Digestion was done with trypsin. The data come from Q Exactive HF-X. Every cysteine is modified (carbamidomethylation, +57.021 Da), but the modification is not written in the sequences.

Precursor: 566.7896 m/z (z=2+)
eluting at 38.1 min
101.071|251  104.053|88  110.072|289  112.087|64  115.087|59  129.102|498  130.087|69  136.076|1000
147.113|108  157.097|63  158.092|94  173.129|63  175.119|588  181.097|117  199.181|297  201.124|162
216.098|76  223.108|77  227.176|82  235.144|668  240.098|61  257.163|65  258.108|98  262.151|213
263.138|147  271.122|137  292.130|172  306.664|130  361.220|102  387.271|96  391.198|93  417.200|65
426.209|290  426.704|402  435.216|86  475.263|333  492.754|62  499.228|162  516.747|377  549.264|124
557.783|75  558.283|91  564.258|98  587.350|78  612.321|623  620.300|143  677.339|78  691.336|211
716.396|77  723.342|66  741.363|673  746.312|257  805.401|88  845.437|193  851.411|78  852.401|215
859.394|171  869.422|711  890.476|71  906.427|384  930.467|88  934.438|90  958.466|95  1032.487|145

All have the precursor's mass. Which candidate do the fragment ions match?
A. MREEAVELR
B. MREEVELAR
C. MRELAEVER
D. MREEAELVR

Answer: D (MREEAELVR). Ion types: b and y; matched: 6 for A, 6 for B, 5 for C and 8 for D.

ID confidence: high
Identified fragments: immonium M 104.053 | immonium R-NH3 112.087 | y_1-NH3 158.092 | y_1 175.119 | y_2-NH3 257.163 | b_2-NH3 271.122 | y_3 387.271 | y_8-NH3++ 492.754 | precursor-H2O++ 557.783 | precursor-NH3++ 558.283 | y_5 587.350 | y_6 716.396 | b_6 746.312 | y_7 845.437 | b_7 859.394 | a_8 930.467 | b_8 958.466